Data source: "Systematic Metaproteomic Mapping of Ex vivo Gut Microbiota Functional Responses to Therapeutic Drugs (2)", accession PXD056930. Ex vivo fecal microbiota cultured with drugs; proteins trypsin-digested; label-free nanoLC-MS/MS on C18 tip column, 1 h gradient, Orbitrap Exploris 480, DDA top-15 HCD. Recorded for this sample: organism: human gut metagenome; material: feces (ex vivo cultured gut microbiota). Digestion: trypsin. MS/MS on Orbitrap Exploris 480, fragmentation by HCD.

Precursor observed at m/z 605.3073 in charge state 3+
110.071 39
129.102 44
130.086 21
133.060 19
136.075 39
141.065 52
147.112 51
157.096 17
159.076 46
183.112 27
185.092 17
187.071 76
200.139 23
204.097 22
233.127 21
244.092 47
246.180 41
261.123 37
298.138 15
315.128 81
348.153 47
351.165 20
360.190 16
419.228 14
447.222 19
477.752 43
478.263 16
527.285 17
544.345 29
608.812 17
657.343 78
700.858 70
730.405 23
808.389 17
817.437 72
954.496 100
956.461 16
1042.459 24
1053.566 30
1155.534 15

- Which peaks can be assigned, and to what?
  147.112 -> y(1) +K | 246.180 -> y(2) +V | 544.345 -> y(5) +GQI | 730.405 -> y(7) +AD | 817.437 -> y(8) +S | 954.496 -> y(9) +H | 477.752 -> y(9)++ | 1053.566 -> y(10) +V | 527.285 -> y(10)++ | 608.812 -> y(11)++ +Y | 657.343 -> y(12)++ +P | 700.858 -> y(13)++ +S | 187.071 -> b(2) +AD | 315.128 -> b(3) +Q | 1155.534 -> b(11) | 129.102 -> y(1)-H2O | 130.086 -> y(1)-NH3 | 159.076 -> a(2) | 157.096 -> SP-CO internal | 185.092 -> SP internal | 233.127 -> PY-CO internal | 244.092 -> DQ internal | 261.123 -> PY internal | 348.153 -> SPY internal | 360.190 -> PYV internal | 447.222 -> VSPY internal | 110.071 -> immonium H | 136.075 -> immonium Y

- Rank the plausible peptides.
  1) ADQVSPYVHSADGQIVK	99%

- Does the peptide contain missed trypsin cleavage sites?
  None were missed.

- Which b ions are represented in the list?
  b2, b3 and b11.

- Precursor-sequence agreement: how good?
  Computed m/z 605.3075, giving -0.3 ppm error.

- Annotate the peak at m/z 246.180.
  At m/z 246.180: y(2), corresponding to the last 2 residues (VK), charge 1+.